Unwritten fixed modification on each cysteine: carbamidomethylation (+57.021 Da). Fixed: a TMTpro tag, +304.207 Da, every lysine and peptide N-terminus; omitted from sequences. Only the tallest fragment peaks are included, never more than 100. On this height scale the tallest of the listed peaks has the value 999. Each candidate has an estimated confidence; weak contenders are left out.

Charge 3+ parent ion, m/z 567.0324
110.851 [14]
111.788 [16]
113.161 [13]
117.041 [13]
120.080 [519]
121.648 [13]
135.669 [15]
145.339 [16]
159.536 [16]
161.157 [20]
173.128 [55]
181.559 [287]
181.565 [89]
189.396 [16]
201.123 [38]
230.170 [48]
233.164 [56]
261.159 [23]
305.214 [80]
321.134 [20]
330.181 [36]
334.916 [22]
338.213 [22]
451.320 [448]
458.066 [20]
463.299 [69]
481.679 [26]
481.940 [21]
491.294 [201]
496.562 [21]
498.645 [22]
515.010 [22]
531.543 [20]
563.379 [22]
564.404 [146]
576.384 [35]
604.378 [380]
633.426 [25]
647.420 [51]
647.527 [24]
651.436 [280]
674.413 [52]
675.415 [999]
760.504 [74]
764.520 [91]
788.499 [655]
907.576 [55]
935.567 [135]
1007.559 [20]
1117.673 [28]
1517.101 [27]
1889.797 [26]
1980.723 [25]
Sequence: WLALFLSLK, 99%
Calculated mass: 1698.0729 Da
Precursor error: +1.4 ppm
Matched intensity: 81%
Protein match: Chromatin-remodeling ATPase INO80 (INO80, Q9ULG1)
Location: 913-921
Neutral mass: 1698.075 Da
Ion assignments:
y1: 451.320
y2: 564.404
y3: 651.436
y4: 764.520
b1: 491.294
b2: 604.378
b3: 675.415
b4: 788.499
b5: 935.567
y3-H2O: 633.426
b7-H2O: 1117.673
a1: 463.299
a2: 576.384
a3: 647.420
a4: 760.504
a5: 907.576
internal LS-CO: 173.128
internal LS: 201.123
internal LF-CO: 233.164
internal LF: 261.159
immonium F: 120.080
whole tag: 305.214

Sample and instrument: Origin (species): Homo sapiens. Conditions of this sample: strain: HEK293T; material: cell lysate; extract: DBIA-labelled cysteine peptides, streptavidin enrichment. The protease used was trypsin. Spectra were acquired by HCD fragmentation; the instrument was Orbitrap Eclipse.